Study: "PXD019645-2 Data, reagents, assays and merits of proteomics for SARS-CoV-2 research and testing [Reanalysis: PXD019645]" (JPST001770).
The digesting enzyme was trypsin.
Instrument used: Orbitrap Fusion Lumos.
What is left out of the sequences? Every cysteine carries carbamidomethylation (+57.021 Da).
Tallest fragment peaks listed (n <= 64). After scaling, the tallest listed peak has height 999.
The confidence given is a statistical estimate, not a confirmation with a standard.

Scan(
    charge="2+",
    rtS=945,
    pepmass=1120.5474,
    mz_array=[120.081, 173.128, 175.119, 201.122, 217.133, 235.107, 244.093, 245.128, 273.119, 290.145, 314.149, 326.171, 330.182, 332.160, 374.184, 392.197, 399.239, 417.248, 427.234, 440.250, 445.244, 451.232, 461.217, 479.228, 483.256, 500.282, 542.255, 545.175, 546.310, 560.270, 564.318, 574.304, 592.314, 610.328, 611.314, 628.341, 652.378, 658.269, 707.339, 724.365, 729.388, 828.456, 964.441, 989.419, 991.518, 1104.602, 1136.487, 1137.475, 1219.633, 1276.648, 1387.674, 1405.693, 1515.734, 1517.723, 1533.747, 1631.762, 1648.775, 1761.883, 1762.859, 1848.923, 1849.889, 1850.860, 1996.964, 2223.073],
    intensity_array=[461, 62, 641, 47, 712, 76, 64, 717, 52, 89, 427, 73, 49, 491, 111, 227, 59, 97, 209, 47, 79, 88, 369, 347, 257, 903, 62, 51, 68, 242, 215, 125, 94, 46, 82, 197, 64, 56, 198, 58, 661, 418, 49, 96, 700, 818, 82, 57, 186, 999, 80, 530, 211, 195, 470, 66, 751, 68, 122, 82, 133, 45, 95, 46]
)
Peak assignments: y1 at 175.119; y2 at 290.145; y4 at 500.282; y5 at 628.341; y6 at 729.388; y7 at 828.456; y8 at 991.518; y9 at 1104.602; y10 at 1219.633; y11 at 1276.648; y12 at 1405.693; y13 at 1533.747; y14 at 1648.775; b2 at 245.128; b3 at 392.197; b4 at 479.228; b5 at 592.314; b6 at 707.339; b8 at 964.441; b10 at 1136.487; y2-NH3 at 273.119; y4-NH3 at 483.256; y5-NH3 at 611.314; y12-H2O at 1387.674; y13-H2O at 1515.734; y14-NH3 at 1631.762; b3-H2O at 374.184; b4-H2O at 461.217; b5-H2O at 574.304; a2 at 217.133; a4 at 451.232; a5 at 564.318; int(SI-CO) at 173.128; int(SI) at 201.122; int(FS) at 235.107; int(DQ) at 244.093; int(PFS-H2O) at 314.149; int(PLD) at 326.171; int(PFS) at 332.160; int(TQPL) at 440.250; int(PFSI) at 445.244; int(PFSID) at 560.270; F immonium at 120.081
Candidates:
1. FPFSIDQEGDIYVTQPLDR - 99%
Precursor error: +0.2 ppm; Intensity explained: 88%; Order taken from the database: F1-P2, P16-L17